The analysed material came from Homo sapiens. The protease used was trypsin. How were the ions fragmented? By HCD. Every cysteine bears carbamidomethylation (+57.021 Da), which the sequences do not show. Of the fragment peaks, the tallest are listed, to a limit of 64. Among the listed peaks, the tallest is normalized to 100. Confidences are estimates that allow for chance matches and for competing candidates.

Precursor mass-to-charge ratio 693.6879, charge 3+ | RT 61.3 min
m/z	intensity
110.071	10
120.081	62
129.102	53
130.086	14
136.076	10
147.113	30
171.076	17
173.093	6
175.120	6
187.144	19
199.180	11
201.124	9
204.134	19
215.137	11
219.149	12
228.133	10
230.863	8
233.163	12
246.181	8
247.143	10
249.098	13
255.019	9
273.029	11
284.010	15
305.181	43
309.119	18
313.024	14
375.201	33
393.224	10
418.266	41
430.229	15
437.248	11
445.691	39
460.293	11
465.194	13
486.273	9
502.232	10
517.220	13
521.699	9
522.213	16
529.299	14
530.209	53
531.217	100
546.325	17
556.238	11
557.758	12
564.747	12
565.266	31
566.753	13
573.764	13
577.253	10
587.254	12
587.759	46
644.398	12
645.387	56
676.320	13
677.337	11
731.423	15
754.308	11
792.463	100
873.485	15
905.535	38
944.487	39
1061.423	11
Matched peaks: imm. H 110.071; imm. F 120.081; y1-18 129.102; y1-17 130.086; y1 147.113; internal IT-28 187.144; y4-17^2 201.124; y2 204.134; internal IT 215.137; internal FV-28 219.149; internal NL 228.133; internal FV 247.143; y3 305.181; b2 309.119; internal FVQ 375.201; y4 418.266; b8-18^2 465.194; b9-18^2 522.213; y5-17 529.299; b9^2 531.217; y5 546.325; b10^2 587.759; y6 645.387; y7 792.463; y8 905.535; b9 1061.423
Rank 1: (ac)-EHLGHESDNLLFVQITGK
Confidence: very high, 99%
Modifications: acetylation on the N-terminus | Chemical formula: C92H143N25O30 | Theoretical neutral mass: 2078.0433 Da | Bonds covered: 10 of 17 | Protein: Anamorsin (CIAPIN1, Q6FI81) | Taxon: Homo sapiens | Measured neutral mass: 2078.042 Da